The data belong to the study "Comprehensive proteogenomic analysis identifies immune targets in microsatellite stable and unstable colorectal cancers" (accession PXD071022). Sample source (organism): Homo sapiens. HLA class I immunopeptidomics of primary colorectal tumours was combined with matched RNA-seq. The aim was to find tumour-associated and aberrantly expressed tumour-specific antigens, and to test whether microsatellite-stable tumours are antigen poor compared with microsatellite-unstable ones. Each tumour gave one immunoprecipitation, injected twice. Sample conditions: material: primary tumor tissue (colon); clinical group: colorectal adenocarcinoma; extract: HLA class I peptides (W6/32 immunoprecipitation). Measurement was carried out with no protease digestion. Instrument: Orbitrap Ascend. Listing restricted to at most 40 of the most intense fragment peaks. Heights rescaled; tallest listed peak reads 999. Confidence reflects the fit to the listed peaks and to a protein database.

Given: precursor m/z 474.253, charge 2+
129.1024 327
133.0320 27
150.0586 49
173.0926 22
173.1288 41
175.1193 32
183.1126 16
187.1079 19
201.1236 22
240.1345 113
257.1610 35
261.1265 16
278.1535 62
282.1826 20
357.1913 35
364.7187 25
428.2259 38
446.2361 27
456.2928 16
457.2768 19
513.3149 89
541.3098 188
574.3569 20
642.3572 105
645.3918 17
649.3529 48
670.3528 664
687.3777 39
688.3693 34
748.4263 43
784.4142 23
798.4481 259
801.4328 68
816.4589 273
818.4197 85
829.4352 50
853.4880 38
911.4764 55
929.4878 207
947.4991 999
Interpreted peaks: 150.0586 [y1]; 278.1535 [y2]; 357.1913 [b3]; 428.2259 [b4]; 541.3098 [b5]; 670.3528 [b6]; 798.4481 [b7]; 261.1265 [y2-NH3]; 173.0926 [a2]; 513.3149 [a5]; 642.3572 [a6]; 947.4991 [precursor]
Assignment: AERAIEKM [80%]; or AREAIEKM [20%]
The evidence is split between these peptides.